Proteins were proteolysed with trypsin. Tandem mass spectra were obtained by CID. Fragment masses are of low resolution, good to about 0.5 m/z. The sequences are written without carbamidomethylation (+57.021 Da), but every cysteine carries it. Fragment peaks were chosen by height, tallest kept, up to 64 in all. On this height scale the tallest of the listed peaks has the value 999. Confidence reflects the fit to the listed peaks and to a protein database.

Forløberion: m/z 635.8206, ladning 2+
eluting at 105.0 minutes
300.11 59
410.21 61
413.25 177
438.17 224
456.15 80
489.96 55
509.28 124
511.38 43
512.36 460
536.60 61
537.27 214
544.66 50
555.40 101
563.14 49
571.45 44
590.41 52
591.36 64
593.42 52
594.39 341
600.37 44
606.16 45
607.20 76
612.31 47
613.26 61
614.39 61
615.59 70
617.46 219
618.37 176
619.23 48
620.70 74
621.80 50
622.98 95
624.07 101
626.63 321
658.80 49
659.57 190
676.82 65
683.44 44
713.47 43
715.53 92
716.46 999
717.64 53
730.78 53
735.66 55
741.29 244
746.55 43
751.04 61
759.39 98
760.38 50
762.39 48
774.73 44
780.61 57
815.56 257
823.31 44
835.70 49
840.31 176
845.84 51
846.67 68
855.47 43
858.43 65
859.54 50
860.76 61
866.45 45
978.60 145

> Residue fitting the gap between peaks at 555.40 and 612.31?
The difference is 56.91, which corresponds to glycine (G), residue mass 57.02.

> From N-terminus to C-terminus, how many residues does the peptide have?
A total of 10 residues.

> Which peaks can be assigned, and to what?
413.25 = y(3), 512.36 = y(4), 659.57 = y(5), 716.46 = y(6), 815.56 = y(7), 978.60 = y(8), 456.15 = b(3), 555.40 = b(4), 612.31 = b(5), 759.39 = b(6), 858.43 = b(7), 438.17 = b(3)-H2O, 537.27 = b(4)-H2O, 594.39 = b(5)-H2O, 741.29 = b(6)-H2O, 626.63 = parent-H2O²⁺, 717.64 = y(6) iso1, 760.38 = b(6) iso1

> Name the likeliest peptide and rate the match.
EYYVGFVIDR[Label:13C(6)15N(4)]
Match probability: 99%

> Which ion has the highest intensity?
It is y(6) at m/z 716.46: the last 6 residues (GFVIDR), charge 1+.

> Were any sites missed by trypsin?
No missed cleavages.

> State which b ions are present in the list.
b3, b4, b5, b6 and b7.